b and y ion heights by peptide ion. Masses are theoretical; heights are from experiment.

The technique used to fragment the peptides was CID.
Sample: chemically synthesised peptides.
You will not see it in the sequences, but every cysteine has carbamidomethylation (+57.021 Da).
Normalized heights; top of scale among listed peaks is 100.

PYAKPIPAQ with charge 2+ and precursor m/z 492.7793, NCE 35
147.076 20 y1
218.114 34 y2
230.631 18 b4^2
261.123 28 b2
279.158 17 b5^2
315.166 77 y3
327.203 100 y6^2
332.160 17 b3
335.700 73 b6^2
384.226 5 b7^2
419.745 18 b8^2
428.250 19 y4
444.253 3 y8^2
460.255 36 b4
525.303 65 y5
557.308 31 b5
653.398 14 y6
670.392 90 b6
724.435 100 y7
767.445 6 b7
838.482 63 b8
887.499 20 y8

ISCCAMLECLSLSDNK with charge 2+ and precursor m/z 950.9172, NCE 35
361.154 2 b3
376.183 12 y3
463.215 46 y4
468.726 2 y8^2
521.185 2 b4
533.248 2 y9^2
576.299 29 y5
589.790 4 y10^2
592.222 16 b5
655.310 1 y11^2
663.331 76 y6
690.828 3 y12^2
723.262 24 b6
770.844 2 y13^2
776.415 24 y7
836.346 28 b7
850.859 60 y14^2
894.375 21 y15^2
936.445 77 y8
965.389 12 b8
1065.488 100 y9
1125.420 18 b9
1178.572 73 y10
1238.504 29 b10
1309.613 52 y11
1325.536 17 b11
1380.650 21 y12
1438.620 20 b12
1525.652 4 b13
1540.680 19 y13
1640.679 14 b14
1754.722 5 b15

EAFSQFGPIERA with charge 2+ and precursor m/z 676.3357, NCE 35
246.156 8 y2
348.155 4 b3
375.199 20 y3
395.216 1 y7^2
435.187 4 b4
459.246 4 y8^2
488.283 3 y4
502.762 9 y9^2
563.246 16 b5
576.296 40 y10^2
585.336 41 y5
611.814 5 y11^2
631.812 91 b11^2
642.357 100 y6
710.314 21 b6
767.336 11 b7
789.425 73 y7
864.389 2 b8
917.484 13 y8
977.473 7 b9
1004.516 21 y9
1106.515 7 b10
1151.584 4 y10

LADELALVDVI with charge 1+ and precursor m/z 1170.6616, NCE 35
542.282 2 b5
613.319 7 b6
726.403 13 b7
825.472 37 b8
940.499 44 b9
1039.567 100 b10